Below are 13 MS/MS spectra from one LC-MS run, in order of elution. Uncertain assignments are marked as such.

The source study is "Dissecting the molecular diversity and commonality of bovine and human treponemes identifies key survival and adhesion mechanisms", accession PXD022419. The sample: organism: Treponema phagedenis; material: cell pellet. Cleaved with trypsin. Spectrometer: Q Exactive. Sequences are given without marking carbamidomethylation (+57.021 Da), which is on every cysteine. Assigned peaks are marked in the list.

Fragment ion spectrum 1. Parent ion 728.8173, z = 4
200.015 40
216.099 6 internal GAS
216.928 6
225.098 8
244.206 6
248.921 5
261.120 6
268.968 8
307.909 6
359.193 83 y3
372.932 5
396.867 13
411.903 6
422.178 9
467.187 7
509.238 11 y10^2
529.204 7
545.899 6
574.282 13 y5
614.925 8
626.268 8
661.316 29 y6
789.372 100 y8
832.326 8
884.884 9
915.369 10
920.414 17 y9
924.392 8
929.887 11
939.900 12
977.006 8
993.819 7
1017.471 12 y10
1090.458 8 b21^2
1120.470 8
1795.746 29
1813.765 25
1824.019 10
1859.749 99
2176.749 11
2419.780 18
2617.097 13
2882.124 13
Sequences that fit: {"QGTAQHNSM[Oxidation]EAFHSHGASPMGASSQPDK at M+1": 0.85}

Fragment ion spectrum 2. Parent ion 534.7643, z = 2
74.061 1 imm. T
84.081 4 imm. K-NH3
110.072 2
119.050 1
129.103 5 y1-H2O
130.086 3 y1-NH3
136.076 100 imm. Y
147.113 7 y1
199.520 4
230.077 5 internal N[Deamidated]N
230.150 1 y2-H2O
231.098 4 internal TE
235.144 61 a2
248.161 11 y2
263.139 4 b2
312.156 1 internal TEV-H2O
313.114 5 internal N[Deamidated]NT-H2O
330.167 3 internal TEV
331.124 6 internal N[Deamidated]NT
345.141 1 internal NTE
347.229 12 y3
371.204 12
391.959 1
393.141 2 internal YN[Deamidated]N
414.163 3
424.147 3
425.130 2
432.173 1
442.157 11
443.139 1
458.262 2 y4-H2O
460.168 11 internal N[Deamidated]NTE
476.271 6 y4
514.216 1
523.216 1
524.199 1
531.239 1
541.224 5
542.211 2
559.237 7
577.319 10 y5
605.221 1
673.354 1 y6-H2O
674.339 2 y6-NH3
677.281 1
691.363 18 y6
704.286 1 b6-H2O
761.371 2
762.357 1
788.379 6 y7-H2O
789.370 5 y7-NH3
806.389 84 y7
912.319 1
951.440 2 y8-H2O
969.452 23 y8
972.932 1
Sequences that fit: {"VYN[Deamidated]NTEVTK": 0.99}

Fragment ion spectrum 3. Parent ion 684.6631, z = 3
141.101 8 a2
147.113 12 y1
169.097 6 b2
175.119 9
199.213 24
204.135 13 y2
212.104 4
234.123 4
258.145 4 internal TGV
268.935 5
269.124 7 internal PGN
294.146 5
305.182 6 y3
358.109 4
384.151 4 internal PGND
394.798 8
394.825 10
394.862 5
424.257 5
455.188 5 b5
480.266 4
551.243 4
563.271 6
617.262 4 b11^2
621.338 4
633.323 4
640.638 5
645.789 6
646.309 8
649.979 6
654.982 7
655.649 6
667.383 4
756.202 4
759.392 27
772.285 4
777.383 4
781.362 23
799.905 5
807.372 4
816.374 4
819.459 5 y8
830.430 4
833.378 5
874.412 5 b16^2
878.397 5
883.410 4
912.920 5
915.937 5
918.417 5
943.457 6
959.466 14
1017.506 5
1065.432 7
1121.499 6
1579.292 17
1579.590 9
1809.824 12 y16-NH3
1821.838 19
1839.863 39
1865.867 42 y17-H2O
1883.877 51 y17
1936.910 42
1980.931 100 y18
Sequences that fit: {"APGNDYLLHVDKETGVTGK + a calcium ion in place of two protons (+37.947 Da) (site open)": 0.40}

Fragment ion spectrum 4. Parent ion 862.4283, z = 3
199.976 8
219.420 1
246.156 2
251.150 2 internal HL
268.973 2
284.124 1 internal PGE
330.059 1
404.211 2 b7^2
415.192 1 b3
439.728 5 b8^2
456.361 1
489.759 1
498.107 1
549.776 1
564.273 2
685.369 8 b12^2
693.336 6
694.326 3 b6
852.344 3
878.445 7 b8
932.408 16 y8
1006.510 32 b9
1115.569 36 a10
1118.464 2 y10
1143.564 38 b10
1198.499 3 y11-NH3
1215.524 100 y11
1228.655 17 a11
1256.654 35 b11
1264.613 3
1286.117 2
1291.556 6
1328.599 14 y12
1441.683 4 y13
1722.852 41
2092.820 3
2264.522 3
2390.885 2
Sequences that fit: {"REEAAHLAQHLIPGEPCPVCGSR at M+1": 0.90}

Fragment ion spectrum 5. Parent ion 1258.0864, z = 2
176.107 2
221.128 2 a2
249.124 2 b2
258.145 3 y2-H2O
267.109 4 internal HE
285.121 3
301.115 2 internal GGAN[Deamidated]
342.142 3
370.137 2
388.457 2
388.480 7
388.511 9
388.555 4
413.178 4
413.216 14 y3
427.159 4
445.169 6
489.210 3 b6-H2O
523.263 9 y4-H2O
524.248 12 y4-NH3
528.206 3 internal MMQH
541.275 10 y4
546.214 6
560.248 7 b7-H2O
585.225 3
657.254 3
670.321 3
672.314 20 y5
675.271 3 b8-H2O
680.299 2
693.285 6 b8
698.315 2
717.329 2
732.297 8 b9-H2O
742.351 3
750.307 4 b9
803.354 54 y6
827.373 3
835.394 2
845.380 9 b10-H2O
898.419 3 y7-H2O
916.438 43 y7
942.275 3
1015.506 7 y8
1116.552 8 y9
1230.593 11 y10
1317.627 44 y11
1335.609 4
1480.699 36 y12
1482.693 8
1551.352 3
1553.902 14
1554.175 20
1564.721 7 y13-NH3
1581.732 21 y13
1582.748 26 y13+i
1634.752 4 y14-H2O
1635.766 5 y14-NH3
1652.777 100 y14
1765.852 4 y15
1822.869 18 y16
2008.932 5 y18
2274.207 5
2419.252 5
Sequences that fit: {"FTGSGGAN[Deamidated]GIATYSNTVIMMQHEK": 0.99}

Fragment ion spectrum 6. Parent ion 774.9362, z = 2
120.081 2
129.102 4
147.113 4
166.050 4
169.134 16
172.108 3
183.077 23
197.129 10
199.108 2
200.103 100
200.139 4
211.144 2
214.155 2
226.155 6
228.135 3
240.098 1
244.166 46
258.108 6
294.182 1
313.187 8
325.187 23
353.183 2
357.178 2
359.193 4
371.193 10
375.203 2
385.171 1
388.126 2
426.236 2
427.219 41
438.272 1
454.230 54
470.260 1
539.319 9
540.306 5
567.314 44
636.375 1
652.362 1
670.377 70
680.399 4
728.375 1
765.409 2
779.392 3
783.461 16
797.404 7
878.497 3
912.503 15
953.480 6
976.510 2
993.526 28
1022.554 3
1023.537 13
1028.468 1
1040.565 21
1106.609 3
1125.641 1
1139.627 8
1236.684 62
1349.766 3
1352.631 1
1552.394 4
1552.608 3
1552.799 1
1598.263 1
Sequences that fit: no reliable match

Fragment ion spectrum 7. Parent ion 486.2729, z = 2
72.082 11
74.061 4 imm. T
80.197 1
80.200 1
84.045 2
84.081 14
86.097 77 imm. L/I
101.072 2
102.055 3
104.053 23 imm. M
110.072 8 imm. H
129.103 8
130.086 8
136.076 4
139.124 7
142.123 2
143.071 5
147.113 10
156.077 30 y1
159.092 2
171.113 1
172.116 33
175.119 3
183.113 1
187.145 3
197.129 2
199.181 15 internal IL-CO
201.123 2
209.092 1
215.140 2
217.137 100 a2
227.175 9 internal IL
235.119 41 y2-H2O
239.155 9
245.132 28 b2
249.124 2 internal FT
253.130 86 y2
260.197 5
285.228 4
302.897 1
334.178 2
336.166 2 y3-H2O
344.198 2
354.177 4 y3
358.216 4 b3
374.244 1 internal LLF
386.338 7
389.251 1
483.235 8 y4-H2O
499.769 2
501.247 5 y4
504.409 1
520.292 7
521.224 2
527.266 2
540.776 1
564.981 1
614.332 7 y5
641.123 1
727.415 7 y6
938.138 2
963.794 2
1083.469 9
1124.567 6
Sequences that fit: {"MILLFTPH": 0.99}

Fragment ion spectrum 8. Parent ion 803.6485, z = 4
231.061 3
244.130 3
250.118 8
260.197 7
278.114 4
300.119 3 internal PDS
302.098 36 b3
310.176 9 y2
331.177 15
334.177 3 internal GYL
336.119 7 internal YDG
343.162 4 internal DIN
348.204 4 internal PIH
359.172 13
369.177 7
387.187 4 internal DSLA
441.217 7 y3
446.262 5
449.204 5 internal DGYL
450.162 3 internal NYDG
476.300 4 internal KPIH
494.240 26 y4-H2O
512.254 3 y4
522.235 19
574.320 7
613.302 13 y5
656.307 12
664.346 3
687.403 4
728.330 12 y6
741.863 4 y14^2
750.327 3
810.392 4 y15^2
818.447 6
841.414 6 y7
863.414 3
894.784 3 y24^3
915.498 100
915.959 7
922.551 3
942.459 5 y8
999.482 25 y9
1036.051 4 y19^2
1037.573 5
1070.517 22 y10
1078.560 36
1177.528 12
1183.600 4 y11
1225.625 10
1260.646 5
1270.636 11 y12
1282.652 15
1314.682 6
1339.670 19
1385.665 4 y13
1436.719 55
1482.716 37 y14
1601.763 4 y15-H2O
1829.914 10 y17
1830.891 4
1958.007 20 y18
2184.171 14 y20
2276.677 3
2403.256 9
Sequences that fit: {"ADDINYDGYLLKPIHPDSLAGTIDTAMYK at M+1": 0.95}

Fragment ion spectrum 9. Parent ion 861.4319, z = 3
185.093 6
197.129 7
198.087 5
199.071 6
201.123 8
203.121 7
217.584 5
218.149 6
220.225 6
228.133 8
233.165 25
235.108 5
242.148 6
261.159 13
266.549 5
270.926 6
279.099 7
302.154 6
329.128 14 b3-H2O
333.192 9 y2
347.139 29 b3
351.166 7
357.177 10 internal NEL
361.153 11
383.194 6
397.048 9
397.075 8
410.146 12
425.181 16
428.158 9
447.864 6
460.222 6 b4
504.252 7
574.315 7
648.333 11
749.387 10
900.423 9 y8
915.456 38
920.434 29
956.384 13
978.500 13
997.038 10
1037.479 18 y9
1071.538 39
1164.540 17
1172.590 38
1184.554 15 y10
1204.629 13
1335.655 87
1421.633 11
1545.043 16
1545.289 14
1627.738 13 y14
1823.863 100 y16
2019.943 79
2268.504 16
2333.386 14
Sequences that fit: {"MSQLISVPVSNELFHN[Ammonia-loss]GNVEAWK": 0.20, "MSQLISVPVSNELFHNGN[Ammonia-loss]VEAWK": 0.20}
The site of the modification is ambiguous.

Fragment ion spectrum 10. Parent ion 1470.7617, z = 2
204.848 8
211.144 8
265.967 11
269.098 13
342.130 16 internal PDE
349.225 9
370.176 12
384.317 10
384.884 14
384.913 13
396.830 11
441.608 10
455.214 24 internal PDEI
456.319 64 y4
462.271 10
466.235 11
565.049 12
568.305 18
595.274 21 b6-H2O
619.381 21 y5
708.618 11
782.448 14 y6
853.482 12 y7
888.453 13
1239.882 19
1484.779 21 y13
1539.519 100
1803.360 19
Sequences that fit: {"GTPDEILQTLASGTAALQDFGAYYPLVK at M+1": 0.60}

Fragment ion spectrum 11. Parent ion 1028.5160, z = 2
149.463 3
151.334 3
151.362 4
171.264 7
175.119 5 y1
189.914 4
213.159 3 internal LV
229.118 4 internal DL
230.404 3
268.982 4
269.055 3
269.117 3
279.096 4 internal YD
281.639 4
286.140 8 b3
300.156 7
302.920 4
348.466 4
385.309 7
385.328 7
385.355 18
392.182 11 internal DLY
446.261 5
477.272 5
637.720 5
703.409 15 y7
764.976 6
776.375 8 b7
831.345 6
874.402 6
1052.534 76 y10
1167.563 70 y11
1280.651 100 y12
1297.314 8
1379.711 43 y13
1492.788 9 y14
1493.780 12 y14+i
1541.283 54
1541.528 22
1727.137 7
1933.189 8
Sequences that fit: {"GDLYDLVLN[Deamidated]GYELASGSIR": 0.75, "GDLYDLVLN[Deamidated]GYEIASGSIR": 0.15}
Mass alone cannot separate the I and L versions.

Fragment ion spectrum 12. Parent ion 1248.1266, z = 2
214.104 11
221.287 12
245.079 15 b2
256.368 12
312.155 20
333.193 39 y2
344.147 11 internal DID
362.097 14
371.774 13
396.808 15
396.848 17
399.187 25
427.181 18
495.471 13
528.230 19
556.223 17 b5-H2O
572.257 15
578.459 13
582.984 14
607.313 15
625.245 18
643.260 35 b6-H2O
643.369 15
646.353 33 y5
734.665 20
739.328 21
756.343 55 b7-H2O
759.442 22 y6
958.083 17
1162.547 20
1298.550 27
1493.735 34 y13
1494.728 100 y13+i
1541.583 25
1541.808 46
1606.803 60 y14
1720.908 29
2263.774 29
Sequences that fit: {"EDIDTSLILGNAFSEELAEIWK at M+2": 0.90}

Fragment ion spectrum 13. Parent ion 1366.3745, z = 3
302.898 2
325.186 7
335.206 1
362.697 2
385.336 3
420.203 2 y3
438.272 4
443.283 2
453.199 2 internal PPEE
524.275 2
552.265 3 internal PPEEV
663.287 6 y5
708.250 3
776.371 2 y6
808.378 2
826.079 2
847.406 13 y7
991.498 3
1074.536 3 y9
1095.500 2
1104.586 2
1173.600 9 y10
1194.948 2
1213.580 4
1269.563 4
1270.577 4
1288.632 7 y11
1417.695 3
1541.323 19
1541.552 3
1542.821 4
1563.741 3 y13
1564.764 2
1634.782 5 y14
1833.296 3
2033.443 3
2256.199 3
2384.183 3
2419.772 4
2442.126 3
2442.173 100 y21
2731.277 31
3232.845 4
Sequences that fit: {"IGLGISVTSMQLQNVIPPEEVQQAFQDVNIAIQDMNR at M+1": 0.40, "IGLGISVTSMQLQN[Deamidated]VIPPEEVQQAFQDVNIAIQDMNR": 0.30, "IGLGISVTSMQ[Deamidated]LQNVIPPEEVQQAFQDVNIAIQDMNR": 0.10, "IGLGISVTSMQLQ[Deamidated]NVIPPEEVQQAFQDVNIAIQDMNR": 0.10}
Deamidation and a 13C precursor both add about 1 Da.